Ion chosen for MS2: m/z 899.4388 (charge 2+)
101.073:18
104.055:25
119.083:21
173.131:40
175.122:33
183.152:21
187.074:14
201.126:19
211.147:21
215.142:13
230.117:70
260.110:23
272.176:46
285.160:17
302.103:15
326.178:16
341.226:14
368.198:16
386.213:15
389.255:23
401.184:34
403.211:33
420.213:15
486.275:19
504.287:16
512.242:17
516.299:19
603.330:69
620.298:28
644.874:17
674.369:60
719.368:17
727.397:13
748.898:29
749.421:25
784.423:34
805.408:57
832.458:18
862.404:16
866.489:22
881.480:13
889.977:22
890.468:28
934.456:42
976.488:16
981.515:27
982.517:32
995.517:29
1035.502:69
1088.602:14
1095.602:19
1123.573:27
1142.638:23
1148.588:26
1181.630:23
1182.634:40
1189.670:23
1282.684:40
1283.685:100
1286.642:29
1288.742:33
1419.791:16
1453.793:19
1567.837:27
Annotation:
420.213	y4
620.298	y6
719.368	y7
832.458	y8
995.517	y9
1123.573	y10
1286.642	y11
748.898	y13++
187.074	b2
302.103	b3
512.242	b5
101.073	imm(Q)
Shortlist:
1. N(+0.98)ADPLYQYLVAETDGK (fairly confident)
Mods: deamidation on N1
Chemical formula: C80H120N18O29
Theoretical neutral mass: 1796.8469 Da
Mass error: +9.0 ppm
Cleavages seen: 9 of 15
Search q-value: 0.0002
Measured neutral mass: 1796.863 Da
Order not shown by the fragments: N1-A2, P4-L5, A11-E12, T13-K16

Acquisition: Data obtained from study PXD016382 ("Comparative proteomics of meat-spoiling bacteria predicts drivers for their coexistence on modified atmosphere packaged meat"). Recorded for this sample: material: bacterial cells; medium: meat simulation medium; time: exponential growth phase. Cleaved with trypsin. Instrument used: Q Exactive HF-X. Fragmentation used: HCD.